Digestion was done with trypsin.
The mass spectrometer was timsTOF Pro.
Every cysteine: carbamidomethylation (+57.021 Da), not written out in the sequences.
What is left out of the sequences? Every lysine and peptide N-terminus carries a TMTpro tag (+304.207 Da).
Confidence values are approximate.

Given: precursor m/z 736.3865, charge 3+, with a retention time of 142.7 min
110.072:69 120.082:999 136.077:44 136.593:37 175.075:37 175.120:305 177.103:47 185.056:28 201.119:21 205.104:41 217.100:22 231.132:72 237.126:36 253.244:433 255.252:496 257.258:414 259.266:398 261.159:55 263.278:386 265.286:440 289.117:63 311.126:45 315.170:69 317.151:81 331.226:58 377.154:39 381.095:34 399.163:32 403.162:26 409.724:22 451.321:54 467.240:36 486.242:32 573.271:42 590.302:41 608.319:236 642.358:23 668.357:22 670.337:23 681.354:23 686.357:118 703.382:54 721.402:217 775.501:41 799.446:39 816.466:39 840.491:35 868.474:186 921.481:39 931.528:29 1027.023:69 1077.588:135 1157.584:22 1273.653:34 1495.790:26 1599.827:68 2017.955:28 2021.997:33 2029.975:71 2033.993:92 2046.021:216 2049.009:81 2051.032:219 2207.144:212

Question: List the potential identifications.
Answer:
- TSDIFFDNFIISGDRR [0.99]

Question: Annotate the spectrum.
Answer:
120.082 imm F
175.120 y1
331.226 y2
486.242 y4-17
573.271 y5-17
590.302 y5
608.319 b3
670.337 y11^2
686.357 y6-17
703.382 y6
721.402 b4
799.446 y7-17
816.466 y7
868.474 b5
1077.588 y9
1599.827 y13
2207.144 p

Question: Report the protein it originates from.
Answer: Calnexin (H671_7g18220, A0A061I3K8), residues 431 to 446 (shared; other genes: 1).

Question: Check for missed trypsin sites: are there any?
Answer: The enzyme failed to cut after R15, giving a count of 1.

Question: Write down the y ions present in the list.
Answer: y1, y2, y5, y6, y7, y9, y11 and y13.

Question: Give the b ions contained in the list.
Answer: b3, b4 and b5.